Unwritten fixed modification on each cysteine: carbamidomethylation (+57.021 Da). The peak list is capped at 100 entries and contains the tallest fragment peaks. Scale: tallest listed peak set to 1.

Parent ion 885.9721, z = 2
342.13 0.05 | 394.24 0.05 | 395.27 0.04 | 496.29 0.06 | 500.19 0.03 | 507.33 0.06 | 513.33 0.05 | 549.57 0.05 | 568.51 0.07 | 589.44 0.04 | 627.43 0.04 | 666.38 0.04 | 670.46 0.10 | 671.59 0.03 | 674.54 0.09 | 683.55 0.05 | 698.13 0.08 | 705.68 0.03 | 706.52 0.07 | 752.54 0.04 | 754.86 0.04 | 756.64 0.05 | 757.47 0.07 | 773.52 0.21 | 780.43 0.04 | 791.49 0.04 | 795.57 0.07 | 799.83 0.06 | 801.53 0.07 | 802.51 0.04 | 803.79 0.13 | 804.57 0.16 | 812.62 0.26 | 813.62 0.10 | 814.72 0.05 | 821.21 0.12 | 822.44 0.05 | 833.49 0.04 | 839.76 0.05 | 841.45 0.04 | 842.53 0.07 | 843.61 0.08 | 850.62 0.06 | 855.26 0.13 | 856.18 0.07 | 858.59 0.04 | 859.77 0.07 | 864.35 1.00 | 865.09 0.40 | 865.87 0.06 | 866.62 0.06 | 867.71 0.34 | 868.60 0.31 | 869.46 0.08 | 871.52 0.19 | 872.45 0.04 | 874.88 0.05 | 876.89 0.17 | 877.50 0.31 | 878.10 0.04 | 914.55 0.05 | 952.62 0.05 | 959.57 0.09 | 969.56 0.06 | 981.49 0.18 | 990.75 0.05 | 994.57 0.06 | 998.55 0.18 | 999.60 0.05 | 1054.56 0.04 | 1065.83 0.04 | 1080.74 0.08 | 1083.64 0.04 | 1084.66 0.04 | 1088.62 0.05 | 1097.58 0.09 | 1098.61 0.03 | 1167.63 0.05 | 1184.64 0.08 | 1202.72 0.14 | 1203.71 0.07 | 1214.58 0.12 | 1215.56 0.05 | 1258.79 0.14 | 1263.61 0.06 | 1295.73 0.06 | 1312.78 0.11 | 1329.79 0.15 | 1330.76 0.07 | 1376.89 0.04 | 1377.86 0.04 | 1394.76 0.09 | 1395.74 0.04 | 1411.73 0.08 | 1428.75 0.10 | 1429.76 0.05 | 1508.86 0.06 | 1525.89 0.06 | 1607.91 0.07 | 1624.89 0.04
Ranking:
1) (carb)-RIAEGLEADVSQVNVK - fair, 80%
Precursor neutral mass: 1769.930 Da
Peak annotations: {"b7": 812.62, "y7": 773.52, "y8-NH3": 871.52, "b9": 998.55, "b9-NH3": 981.49, "precursor-H2O++": 876.89, "y12": 1258.79, "b12": 1312.78, "b7 isotope": 813.62, "b10": 1097.58, "b13-NH3": 1394.76, "y9": 959.57, "y6": 674.54, "b13": 1411.73, "b11": 1184.64, "b15-NH3": 1607.91, "b7-NH3": 795.57, "b12-NH3": 1295.73, "b14-NH3": 1508.86, "b4-NH3": 496.29, "b14": 1525.89, "b9 isotope": 999.60, "b4": 513.33, "y10": 1088.62, "b6": 683.55, "b11-NH3": 1167.63, "b15": 1624.89, "b6-NH3": 666.38, "b13-NH3 isotope": 1395.74, "y8-NH3 isotope": 872.45, "b10 isotope": 1098.61}

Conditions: Sampled organism(s): Bacillus subtilis subsp. subtilis str. 168. The sample: strain: 168 trp+; material: cells; extract: Lys-C digest; method: LTQ Orbitrap Elite, CID. Fragmentation: CID. Fragments were measured at unit resolution, so match them within 0.5 m/z.